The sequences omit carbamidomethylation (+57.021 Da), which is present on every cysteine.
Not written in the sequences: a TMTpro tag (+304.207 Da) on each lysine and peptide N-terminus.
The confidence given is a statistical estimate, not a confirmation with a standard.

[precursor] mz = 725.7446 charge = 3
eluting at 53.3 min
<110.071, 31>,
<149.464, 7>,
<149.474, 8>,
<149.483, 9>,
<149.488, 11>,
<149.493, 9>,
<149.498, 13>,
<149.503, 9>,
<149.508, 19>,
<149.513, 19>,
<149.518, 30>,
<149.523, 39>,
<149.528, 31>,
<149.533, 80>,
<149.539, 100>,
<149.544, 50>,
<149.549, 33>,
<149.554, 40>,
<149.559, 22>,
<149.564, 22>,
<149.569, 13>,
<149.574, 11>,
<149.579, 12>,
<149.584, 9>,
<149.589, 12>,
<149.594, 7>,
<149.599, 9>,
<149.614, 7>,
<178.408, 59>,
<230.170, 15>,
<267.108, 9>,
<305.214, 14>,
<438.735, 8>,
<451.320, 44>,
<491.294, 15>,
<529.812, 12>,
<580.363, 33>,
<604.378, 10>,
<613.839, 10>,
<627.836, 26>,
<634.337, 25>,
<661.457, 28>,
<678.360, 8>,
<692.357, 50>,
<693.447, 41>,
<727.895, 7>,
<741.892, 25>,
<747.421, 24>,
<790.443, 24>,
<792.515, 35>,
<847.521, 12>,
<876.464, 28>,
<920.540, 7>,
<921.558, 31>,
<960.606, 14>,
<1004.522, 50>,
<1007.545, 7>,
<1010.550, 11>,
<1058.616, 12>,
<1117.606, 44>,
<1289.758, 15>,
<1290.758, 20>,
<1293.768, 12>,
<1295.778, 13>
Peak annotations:
y1 +K: 451.320
y2 +E: 580.363
y3 +I: 693.447
y4 +V: 792.515
y5 +E: 921.558
y6 +H: 1058.616
y6^2: 529.812
b3 +AEE: 634.337
b4 +I: 747.421
b5 +E: 876.464
b6 +Q: 1004.522
b7 +L: 1117.606
b8^2 +H: 627.836
b9^2 +E: 692.357
b10^2 +V: 741.892
imm. H: 110.071
cleaved tag: 305.214
Rank 1: AEEIEQLHEVIEK (99%)
PTMs: only the fixed ones; Elemental formula: C84[13C]14H161N19[15N]4O31; Calculated mass: 2174.2080 Da; Share of listed intensity explained: 36%; Backbone bonds with an ion: 10 of 12; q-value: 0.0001; Species: Homo sapiens; Measured neutral mass: 2174.212 Da

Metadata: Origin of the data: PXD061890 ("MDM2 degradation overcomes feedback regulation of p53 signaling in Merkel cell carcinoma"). This one is from Homo sapiens. Proteolysis was carried out with trypsin. Tandem mass spectra were obtained on Orbitrap Fusion Lumos by means of HCD fragmentation.